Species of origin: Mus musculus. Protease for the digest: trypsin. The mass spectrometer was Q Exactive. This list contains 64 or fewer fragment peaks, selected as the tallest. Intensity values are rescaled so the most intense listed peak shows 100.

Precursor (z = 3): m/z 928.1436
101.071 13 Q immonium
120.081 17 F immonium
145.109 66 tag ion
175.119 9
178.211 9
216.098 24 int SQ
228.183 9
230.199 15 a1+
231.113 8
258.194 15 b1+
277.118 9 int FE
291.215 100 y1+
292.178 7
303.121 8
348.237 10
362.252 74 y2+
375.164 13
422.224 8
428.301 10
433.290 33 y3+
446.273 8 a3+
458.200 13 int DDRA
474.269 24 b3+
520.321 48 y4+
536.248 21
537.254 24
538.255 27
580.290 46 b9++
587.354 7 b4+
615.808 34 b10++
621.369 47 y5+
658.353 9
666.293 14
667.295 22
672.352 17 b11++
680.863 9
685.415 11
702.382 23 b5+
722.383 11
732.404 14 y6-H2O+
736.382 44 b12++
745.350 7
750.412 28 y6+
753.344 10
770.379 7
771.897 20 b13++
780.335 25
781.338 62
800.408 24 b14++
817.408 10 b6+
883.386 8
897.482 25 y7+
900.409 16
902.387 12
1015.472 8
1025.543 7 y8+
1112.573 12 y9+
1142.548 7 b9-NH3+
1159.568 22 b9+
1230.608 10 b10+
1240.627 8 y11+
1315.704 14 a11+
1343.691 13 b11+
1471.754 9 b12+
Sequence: (itraq4)-LSELDDRADALQAGASQFETSAAK(itraq4) (confident)
Calculated mass: 2781.4025 Da
Precursor error: +2.3 ppm
Observed mass: 2781.409 Da
Order not shown by the fragments: S2-E3, R7-D9